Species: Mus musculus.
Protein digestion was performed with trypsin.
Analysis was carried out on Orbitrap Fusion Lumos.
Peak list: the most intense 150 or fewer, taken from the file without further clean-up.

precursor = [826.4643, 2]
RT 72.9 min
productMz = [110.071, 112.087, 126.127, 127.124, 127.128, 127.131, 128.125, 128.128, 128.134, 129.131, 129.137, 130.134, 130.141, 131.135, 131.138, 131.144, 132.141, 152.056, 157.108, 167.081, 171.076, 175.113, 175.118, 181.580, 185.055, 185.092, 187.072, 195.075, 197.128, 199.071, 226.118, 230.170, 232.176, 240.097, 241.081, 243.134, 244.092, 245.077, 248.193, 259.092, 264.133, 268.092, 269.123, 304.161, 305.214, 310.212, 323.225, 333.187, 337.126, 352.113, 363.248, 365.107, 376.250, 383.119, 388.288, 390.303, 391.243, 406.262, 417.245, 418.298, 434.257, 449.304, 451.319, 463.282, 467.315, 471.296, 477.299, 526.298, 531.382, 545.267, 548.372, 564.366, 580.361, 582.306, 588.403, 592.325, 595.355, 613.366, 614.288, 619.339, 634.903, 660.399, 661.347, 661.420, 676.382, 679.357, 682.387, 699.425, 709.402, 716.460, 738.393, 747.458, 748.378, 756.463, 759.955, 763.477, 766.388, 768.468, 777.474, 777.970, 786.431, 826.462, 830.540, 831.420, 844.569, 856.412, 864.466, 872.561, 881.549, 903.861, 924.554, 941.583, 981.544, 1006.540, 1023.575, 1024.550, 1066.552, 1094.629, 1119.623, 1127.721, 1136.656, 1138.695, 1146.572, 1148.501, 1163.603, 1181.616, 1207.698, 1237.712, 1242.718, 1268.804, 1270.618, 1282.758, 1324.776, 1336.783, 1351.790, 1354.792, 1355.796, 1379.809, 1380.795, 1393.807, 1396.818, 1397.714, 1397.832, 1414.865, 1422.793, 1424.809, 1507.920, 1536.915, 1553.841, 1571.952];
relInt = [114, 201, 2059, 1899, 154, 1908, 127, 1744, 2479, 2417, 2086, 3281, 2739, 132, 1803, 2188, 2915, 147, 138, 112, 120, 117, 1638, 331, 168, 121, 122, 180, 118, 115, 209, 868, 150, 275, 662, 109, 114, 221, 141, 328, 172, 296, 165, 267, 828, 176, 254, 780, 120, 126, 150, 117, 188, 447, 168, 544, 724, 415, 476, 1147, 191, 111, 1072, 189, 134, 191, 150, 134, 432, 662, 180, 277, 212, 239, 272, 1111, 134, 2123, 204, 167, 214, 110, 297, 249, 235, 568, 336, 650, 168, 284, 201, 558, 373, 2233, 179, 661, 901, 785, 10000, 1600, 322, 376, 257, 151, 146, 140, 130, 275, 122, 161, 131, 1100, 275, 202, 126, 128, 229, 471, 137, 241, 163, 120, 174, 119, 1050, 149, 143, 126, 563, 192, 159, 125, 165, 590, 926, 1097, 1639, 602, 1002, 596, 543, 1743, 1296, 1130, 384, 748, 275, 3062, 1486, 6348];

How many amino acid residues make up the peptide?
11 residues in total.

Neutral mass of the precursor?
Take the m/z, subtract 1.00728, multiply what remains by 2, and you get 1650.914 Da.

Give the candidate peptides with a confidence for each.
[TMTpro]-LLGQRS[Phospho]PVLER (99%)

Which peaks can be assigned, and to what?
112.087 is imm R-NH3 | 126.127 is reporter ion | 127.124 is reporter ion | 127.128 is reporter ion | 127.131 is reporter ion | 128.125 is reporter ion | 128.128 is reporter ion | 128.134 is reporter ion | 129.131 is reporter ion | 129.137 is reporter ion | 130.134 is reporter ion | 130.141 is reporter ion | 131.135 is reporter ion | 131.138 is reporter ion | 131.144 is reporter ion | 132.141 is reporter ion | 157.108 is y1-H2O | 175.118 is y1 | 304.161 is y2 | 305.214 is cleaved tag | 310.212 is internal-PVL | 390.303 is a1 | 417.245 is y3 | 418.298 is b1 | 471.296 is b6-H3PO4++ | 531.382 is b2 | 588.403 is b3 | 595.355 is y5-H2O | 613.366 is y5 | 682.387 is y6-H3PO4 | 716.460 is b4 | 777.474 is precursor-H3PO4++ | 777.970 is precursor-H3PO4++ M+1 | 826.462 is precursor++ | 844.569 is a5 | 872.561 is b5 | 941.583 is b6-H3PO4 | 1023.575 is y9-H3PO4 | 1136.656 is y10-H3PO4

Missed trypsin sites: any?
1, on the C-terminal side of R5.

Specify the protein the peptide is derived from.
Synaptopodin (Synpo, Q8CC35), residues 530 to 540.

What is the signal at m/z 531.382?
For m/z 531.382, the assignment is b2: the first 2 residues (LL), charge 1+.

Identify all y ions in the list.
y1, y2, y3 and y5.